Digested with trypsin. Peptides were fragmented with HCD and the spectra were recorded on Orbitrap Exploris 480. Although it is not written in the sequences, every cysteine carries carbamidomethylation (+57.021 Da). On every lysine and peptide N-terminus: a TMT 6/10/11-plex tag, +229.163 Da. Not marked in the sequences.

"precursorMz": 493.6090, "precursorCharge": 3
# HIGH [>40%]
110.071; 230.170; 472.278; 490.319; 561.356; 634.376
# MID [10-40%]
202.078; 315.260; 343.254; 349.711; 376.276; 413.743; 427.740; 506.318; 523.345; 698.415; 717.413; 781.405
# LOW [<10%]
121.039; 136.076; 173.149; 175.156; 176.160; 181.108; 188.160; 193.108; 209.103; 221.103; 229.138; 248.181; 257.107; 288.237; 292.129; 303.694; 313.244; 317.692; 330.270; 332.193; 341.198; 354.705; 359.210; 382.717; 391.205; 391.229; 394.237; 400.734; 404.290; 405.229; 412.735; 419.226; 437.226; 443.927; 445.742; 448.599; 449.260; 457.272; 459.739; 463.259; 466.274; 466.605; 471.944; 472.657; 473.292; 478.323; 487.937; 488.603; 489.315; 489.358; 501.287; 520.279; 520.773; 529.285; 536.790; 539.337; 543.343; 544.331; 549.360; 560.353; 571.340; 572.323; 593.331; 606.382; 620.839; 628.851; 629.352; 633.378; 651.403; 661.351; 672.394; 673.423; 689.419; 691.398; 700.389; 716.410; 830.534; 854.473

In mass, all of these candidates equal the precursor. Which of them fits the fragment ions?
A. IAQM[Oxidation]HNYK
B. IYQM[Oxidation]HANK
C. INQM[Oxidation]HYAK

The answer is B, IYQM[Oxidation]HANK. Tally of matched b and y ions: 3 for A, 10 for B and 2 for C.

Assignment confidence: 99%
Fragment annotation:
ion	m/z
imm H	110.071
y3	561.356
y2	490.319
whole tag	230.170
b3	634.376
precursor-CH4SO(3+)	472.278
b4-CH4SO	717.413
b2	506.318
y1	376.276
y4(2+)	349.711
b1	343.254
b4	781.405
y4	698.415
a1	315.260
a3	606.382
imm Y	136.076
a2	478.323
y2-NH3	473.292
b5(2+)	459.739
int(HA)	209.103
int(HA-CO)	181.108
int(YQ)	292.129
b5-CH4SO	854.473
y3-NH3	544.331
precursor-NH3(3+)	487.937
y3-H2O	543.343
y4-NH3(2+)	341.198